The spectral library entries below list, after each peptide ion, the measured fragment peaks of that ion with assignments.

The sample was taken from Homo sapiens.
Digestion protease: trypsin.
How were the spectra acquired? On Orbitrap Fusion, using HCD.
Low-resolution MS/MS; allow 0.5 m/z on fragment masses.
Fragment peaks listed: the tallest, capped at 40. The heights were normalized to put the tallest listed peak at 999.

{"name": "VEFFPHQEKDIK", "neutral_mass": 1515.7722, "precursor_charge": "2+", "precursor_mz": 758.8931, "mz_values": [1009.80, 129.11, 994.57, 229.10, 376.19, 753.13, 260.18, 1073.79, 693.91, 719.43, 995.52, 147.11, 710.34, 1010.62, 244.23, 498.04, 240.15, 1064.83, 201.17, 960.74, 1065.68, 1029.36, 1129.59, 130.06, 795.50, 218.17, 901.28, 1258.64, 902.13, 518.26, 1257.60, 355.08, 175.23, 677.42, 645.38, 387.30, 887.66, 571.47, 979.58, 816.50], "intensity_values": [999, 968, 772, 620, 564, 538, 510, 504, 498, 438, 434, 354, 354, 352, 332, 330, 308, 292, 286, 266, 264, 254, 248, 246, 245, 240, 231, 221, 198, 192, 184, 180, 164, 157, 155, 155, 151, 149, 149, 146], "label": ["", "y1-H2O", "y8", "b2", "b3", "", "y2", "", "", "", "y8+i", "y1", "", "", "", "y8^2", "", "", "a2", "", "", "", "", "", "", "", "", "", "", "", "b10", "", "", "", "", "", "", "y9^2", "", ""]}
Chance of being right: 99%

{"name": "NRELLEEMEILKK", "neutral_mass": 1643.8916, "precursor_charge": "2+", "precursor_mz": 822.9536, "mz_values": [129.16, 1370.72, 1144.55, 1257.63, 275.27, 1371.72, 814.28, 815.15, 1145.55, 242.22, 1258.60, 572.93, 388.32, 147.13, 884.47, 1372.74, 758.82, 776.47, 910.43, 130.19, 485.34, 1259.65, 263.17, 501.43, 1498.80, 1342.74, 1146.58, 1229.68, 1015.50, 136.10, 931.53, 1343.72, 755.51, 235.17, 243.19, 1009.49, 918.51, 759.45, 257.22, 442.77], "intensity_values": [999, 684, 630, 482, 422, 370, 363, 283, 268, 265, 236, 226, 211, 199, 189, 173, 168, 162, 157, 152, 151, 130, 128, 127, 125, 125, 124, 111, 111, 111, 109, 100, 100, 97, 86, 83, 79, 77, 77, 76], "label": ["y1-H2O", "b11", "b9", "b10", "y2", "b11+i", "prec-H2O^2", "", "b9+i", "", "b10+i", "b9^2", "y3", "y1", "b7", "", "", "", "", "", "a4", "", "", "y4", "b12", "a11", "", "a10", "b8", "", "", "", "b6", "", "", "", "", "", "y2-H2O", "b7^2"]}
Chance of being right: 99%

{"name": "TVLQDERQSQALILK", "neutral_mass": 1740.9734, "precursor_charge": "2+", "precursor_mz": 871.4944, "mz_values": [629.01, 1180.53, 260.20, 147.11, 862.71, 373.23, 129.05, 1065.47, 593.46, 1181.55, 1369.79, 1482.83, 1066.51, 272.16, 1483.82, 685.51, 604.34, 430.17, 201.21, 1350.60, 1370.75, 258.14, 864.47, 302.12, 130.09, 314.10, 1182.54, 517.37, 286.18, 173.17, 849.62, 1351.62, 1256.56, 404.30, 619.67, 771.51, 1596.90, 175.17, 953.61, 735.42], "intensity_values": [999, 781, 738, 659, 606, 562, 530, 519, 515, 510, 485, 424, 415, 396, 376, 349, 349, 347, 345, 336, 334, 313, 295, 279, 271, 262, 258, 247, 242, 242, 238, 235, 233, 228, 223, 223, 222, 215, 215, 210], "label": ["b11^2", "", "y2", "y1", "prec-H2O^2", "y3", "y1-H2O", "", "y10^2 or b10^2", "", "b12", "b13", "", "", "b13+i", "y6", "", "", "b2", "", "b12+i", "", "", "", "", "b3", "", "", "a3", "a2", "", "", "b11", "", "", "y13^2", "", "", "b8-NH3", ""]}
Chance of being right: 99%

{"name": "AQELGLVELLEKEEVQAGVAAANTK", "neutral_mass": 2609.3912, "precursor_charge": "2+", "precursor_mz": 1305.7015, "mz_values": [586.33, 546.21, 796.46, 714.32, 787.40, 248.00, 447.20, 1198.75, 1328.73, 587.41, 575.34, 433.31, 731.48, 926.57, 1287.68, 1327.70, 715.47, 788.37, 1046.05, 930.49, 1297.51, 200.13, 362.26, 1111.64, 813.57, 1048.39, 504.34, 674.33, 802.54, 612.37, 886.45, 547.25, 129.08, 1112.63, 1047.27, 840.57, 1029.56, 1415.85, 1054.71, 925.43], "intensity_values": [999, 519, 458, 457, 371, 344, 290, 256, 246, 226, 223, 212, 208, 206, 203, 202, 201, 198, 197, 187, 182, 181, 179, 178, 164, 164, 157, 155, 153, 151, 143, 143, 139, 138, 137, 127, 124, 124, 122, 120], "label": ["", "", "", "y8-NH3", "", "y2", "", "", "", "", "y6", "y4", "y8", "", "y13", "", "y8-NH3+i", "", "", "y10", "", "b2", "y3", "", "", "", "y5", "y7", "y9", "b6", "", "", "y1-H2O", "", "", "b8", "y11", "y14", "", ""]}
Chance of being right: 99%